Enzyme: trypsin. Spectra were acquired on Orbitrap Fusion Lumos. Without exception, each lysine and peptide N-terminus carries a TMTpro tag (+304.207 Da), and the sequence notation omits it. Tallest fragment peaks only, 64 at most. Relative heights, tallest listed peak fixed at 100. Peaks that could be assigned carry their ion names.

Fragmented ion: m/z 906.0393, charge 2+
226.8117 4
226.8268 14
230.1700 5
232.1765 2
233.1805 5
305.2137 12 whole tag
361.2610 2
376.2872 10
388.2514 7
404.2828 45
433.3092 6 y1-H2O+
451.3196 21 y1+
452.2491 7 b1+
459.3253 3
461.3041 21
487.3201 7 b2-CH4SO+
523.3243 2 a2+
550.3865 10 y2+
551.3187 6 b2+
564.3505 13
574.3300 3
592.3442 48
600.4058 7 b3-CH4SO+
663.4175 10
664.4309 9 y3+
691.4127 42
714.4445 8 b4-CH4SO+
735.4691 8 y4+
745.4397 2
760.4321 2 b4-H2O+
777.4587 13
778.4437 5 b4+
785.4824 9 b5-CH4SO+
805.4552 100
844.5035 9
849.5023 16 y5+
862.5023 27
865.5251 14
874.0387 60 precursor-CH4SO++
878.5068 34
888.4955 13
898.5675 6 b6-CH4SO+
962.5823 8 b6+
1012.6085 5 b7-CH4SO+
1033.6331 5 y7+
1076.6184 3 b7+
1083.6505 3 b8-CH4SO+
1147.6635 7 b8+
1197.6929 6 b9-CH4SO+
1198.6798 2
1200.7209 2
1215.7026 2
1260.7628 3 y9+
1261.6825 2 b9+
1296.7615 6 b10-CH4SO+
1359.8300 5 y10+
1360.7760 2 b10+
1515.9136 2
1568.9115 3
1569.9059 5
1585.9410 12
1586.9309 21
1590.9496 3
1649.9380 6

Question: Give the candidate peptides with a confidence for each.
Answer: M(ox)VINALNANVK (secure)